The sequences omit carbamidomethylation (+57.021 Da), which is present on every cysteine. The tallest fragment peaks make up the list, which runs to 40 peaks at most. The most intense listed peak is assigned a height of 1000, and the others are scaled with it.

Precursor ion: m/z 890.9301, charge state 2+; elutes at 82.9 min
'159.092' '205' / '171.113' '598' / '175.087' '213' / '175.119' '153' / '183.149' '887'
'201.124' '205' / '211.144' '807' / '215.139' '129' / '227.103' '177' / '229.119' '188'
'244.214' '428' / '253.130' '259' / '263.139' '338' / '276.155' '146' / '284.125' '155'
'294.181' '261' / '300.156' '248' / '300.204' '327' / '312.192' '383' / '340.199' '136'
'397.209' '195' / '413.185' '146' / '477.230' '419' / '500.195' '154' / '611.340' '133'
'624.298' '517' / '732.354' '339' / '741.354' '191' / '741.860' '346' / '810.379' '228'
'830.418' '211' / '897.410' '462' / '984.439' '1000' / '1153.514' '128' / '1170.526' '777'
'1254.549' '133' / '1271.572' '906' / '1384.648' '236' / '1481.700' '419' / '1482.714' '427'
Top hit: IGEPLTWSSWFSNEK (confidence 99%)
Molecular formula: C83H117N19O25
Calculated mass: 1779.8468 Da
Matched intensity: 76%
Cleavages seen: 11 of 14
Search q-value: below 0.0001
Organism: Entamoeba histolytica
Order not shown by the fragments: I1-G2, S12-N13, E14-K15
Interpreted peaks: 276.155 -> y2 +EK, 477.230 -> y4 +SN, 624.298 -> y5 +F, 810.379 -> y6 +W, 897.410 -> y7 +S, 984.439 -> y8 +S, 1170.526 -> y9 +W, 1271.572 -> y10 +T, 1384.648 -> y11 +L, 1481.700 -> y12 +P, 741.354 -> y12++, 171.113 -> b2 +IG, 300.156 -> b3 +E, 397.209 -> b4 +P, 611.340 -> b6 +LT, 1254.549 -> y10-NH3, 732.354 -> y12-H2O++, 183.149 -> int PL-CO, 211.144 -> int PL, 215.139 -> int LT, 227.103 -> int EP, 284.125 -> int GEP, 294.181 -> int PLT-H2O, 312.192 -> int PLT, 159.092 -> immonium W, 1482.714 -> y12 iso1

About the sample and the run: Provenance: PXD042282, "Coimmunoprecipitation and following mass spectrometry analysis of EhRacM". Sampled organism(s): Entamoeba histolytica HM-1:IMSS. The study asks which proteins bind the Rho small GTPase EhRacM, a negative regulator of macropinocytosis in Entamoeba histolytica. HA-tagged EhRacM and an empty HA vector (mock) were expressed in trophozoites, crosslinked, and immunoprecipitated with anti-HA. Three independent co-IP pairs were analysed by shotgun proteomics. Recorded for this sample: strain: HM-1:IMSS; material: trophozoites; genotype: HA-EhRacM overexpression; treatment: DSP crosslinking; medium: BIS medium; extract: anti-HA co-immunoprecipitation eluate. Proteins were digested with trypsin. Analysis was carried out on Orbitrap Fusion Lumos.